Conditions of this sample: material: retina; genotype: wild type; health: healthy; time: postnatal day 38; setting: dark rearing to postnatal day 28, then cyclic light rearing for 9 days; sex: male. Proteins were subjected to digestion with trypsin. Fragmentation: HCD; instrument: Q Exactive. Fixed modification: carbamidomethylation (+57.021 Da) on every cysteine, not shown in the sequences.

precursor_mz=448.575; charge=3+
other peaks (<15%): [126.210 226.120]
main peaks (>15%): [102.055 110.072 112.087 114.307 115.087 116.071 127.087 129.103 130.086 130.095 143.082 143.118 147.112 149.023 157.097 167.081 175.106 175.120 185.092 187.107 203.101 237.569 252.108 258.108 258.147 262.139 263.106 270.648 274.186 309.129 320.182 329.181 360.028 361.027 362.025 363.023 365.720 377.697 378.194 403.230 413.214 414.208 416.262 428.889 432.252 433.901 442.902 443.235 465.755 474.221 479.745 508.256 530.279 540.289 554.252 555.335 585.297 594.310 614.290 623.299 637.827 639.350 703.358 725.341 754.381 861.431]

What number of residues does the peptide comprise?
Length: 11 residues.

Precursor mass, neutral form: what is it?
(m/z − 1.00728) × 3 = 1342.703 Da.

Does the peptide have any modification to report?
None to report.

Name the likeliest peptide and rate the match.
RQEAEGTRLQR
Conf.: 98%

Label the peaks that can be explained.
175.120 y1, 443.235 prec-17^3+ iso1, 365.720 y6^2+, 442.902 prec-17^3+, 112.087 Imm-R-17, 414.208 b3, 102.055 Imm-E, 585.297 b10^2+, 594.310 y10^2+, 614.290 b5, 530.279 y9^2+, 465.755 y8^2+, 416.262 y3, 555.335 y4-17
Probable co-eluting peptide: AADVHEVR, 2+, precursor 448.73. Ions: 143.082 b2, 258.108 b3, 274.186 y2, 403.230 y3, 540.289 y4, 754.381 y6